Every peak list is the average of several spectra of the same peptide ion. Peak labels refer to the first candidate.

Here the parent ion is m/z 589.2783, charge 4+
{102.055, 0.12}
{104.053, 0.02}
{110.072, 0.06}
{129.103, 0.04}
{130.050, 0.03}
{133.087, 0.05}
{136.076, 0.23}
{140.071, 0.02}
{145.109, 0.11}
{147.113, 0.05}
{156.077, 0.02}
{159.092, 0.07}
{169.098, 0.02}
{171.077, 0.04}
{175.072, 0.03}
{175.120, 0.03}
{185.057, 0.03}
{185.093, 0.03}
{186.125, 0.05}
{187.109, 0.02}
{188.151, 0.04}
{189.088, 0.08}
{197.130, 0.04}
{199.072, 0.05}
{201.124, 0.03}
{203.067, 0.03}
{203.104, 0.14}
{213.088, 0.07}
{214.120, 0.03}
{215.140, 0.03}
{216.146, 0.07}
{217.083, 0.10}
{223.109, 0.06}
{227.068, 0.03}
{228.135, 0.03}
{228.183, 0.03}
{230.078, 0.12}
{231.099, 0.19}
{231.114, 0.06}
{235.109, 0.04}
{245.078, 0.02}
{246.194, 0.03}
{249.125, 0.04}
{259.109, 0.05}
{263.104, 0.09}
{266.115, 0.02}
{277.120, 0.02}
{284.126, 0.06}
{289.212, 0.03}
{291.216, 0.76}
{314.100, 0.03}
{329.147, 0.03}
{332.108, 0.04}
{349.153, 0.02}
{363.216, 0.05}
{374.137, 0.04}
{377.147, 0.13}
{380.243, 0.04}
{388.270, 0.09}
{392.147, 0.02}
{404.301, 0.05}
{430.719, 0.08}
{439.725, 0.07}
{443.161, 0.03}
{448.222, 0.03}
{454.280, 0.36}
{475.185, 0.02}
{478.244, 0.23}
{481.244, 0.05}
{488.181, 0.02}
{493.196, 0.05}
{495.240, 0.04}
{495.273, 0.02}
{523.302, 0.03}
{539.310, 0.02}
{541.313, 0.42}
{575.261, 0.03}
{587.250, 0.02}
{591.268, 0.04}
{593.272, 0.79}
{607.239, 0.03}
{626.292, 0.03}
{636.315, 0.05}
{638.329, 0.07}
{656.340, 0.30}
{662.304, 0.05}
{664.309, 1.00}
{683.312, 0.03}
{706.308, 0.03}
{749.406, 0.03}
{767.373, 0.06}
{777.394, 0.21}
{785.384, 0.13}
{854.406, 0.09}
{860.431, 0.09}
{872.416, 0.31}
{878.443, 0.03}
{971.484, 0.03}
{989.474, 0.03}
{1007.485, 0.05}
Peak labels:
291.22	y1 +K(itraq4)
454.28	y2 +Y
541.31	y3 +S
656.34	y4 +D
785.38	y5 +E
872.42	y6 +S
971.48	y7 +V
216.15	b1 +(itraq4)-A
363.22	b2 +F
478.24	b3 +D
593.27	b4 +D
664.31	b5 +A
777.39	b6 +I
878.44	b7 +T
1007.49	b8 +E
523.30	y3-H2O
638.33	y4-H2O
767.37	y5-H2O
854.41	y6-H2O
575.26	b4-H2O
860.43	b7-H2O
989.47	b8-H2O
188.15	a1
636.32	a5
749.41	a6
169.10	VS-H2O internal
175.07	DS-CO internal
185.06	DS-H2O internal
186.13	NV-CO internal
187.11	VS internal
189.09	SE-CO internal
197.13	IT-H2O internal
199.07	SE-H2O internal
203.07	DS internal
203.10	TE-CO internal
213.09	TE-H2O internal
214.12	NV internal
215.14	IT internal
217.08	SE internal
227.07	ED-H2O internal
230.08	DN internal
231.10	TE internal
235.11	FD-CO internal
245.08	ED internal
249.13	EF-CO internal
259.11	EF-H2O internal
263.10	FD internal
277.12	EF internal
314.10	SED-H2O internal
329.15	DNV internal
332.11	SED internal
374.14	EFD-H2O internal
377.15	FDN internal
392.15	EFD internal
493.20	TEFD internal
102.06	imm E
136.08	imm Y
145.11	tag ion
Best candidate: (itraq4)-AFDDAITEFDNVSEDSYK(itraq4)
Chance of being right: 0.99
Modified residues: an iTRAQ 4-plex tag on the N-terminus and an iTRAQ 4-plex tag on K18 | Calculated mass: 2353.0841 Da | Share of listed intensity explained: 82% | From protein: 14-3-3 protein I (14-3-3I, C0H4V6) | Species: Plasmodium falciparum | Order taken from the database: F9-N11

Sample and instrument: The origin of the sample is Plasmodium falciparum. Fragmentation = HCD.